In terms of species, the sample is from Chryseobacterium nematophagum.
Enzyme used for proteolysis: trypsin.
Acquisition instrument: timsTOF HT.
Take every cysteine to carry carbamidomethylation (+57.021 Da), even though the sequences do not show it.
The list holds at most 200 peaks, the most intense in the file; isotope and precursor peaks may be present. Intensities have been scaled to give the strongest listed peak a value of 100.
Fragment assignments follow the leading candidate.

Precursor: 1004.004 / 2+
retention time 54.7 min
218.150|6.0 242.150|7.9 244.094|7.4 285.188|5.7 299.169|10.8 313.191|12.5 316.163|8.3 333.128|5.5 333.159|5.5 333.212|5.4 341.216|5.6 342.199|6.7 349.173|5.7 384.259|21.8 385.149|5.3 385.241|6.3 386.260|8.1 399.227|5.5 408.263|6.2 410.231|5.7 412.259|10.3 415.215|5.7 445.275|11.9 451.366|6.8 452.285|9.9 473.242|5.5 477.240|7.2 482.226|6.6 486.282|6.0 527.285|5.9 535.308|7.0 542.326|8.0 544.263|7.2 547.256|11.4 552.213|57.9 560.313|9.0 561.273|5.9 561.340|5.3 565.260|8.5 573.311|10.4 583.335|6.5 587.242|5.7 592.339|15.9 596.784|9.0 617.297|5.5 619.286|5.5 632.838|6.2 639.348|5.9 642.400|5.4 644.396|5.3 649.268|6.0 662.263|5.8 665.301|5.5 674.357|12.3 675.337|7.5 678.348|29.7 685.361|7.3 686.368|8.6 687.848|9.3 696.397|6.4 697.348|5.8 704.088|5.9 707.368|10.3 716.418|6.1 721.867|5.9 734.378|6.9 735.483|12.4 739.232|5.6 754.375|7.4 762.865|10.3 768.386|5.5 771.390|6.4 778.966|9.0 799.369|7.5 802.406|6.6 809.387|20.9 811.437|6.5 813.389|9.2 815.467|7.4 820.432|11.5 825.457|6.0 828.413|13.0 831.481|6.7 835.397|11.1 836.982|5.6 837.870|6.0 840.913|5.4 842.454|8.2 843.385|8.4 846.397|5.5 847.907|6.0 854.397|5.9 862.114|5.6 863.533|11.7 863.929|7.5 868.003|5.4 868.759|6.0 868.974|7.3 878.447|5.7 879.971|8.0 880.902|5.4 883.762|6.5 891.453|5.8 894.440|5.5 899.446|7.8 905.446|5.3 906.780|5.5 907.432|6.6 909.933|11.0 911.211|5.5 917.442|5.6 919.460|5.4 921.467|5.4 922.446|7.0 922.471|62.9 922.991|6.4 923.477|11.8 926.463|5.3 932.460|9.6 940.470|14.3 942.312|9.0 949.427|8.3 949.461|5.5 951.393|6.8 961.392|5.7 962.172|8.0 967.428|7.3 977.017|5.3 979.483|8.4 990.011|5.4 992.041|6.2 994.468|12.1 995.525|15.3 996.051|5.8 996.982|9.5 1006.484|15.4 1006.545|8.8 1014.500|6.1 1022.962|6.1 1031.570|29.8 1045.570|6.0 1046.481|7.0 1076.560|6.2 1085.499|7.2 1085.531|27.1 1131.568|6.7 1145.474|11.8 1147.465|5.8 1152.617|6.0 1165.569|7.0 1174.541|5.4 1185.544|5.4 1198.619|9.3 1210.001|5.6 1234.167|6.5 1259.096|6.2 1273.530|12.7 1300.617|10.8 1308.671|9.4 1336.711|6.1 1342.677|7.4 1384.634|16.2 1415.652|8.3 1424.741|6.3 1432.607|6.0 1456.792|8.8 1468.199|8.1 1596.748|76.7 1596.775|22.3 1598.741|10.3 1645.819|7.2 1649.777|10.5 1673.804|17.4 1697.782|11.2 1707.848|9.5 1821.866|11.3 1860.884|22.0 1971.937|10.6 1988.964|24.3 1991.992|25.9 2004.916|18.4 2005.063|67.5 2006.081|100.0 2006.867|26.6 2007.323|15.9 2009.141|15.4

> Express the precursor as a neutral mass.
2005.993 Da, the result of (m/z minus 1.00728) times 2.

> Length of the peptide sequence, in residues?
18 residues.

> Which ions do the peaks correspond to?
[(218.150, "y2"), (445.275, "y4"), (592.339, "y5"), (707.368, "y6"), (1085.531, "y10"), (1198.619, "y11"), (721.867, "y13^2"), (1821.866, "y16"), (565.260, "b5"), (678.348, "b6"), (809.387, "b7"), (922.471, "b8"), (979.483, "b9"), (1300.617, "b12"), (1415.652, "b13"), (1860.884, "b17"), (1424.741, "y13-H2O"), (547.256, "b5-H2O"), (905.446, "b8-NH3"), (922.446, "b17-NH3^2"), (923.477, "b8+i")]

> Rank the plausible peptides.
KGESYLMLGSSFDFLNAK
How sure: 0.99

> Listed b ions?
b5, b6, b7, b8, b9, b12, b13 and b17.

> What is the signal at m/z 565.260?
The peak at m/z 565.260 is b5: the first 5 residues (KGESY), charge 1+.

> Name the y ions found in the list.
y2, y4, y5, y6, y10, y11, y13 and y16.

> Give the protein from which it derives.
TonB-dependent receptor (D1632_12670, A0A3M7L8W3), residues 293 to 310 (not unique: other genes encoding it, 1).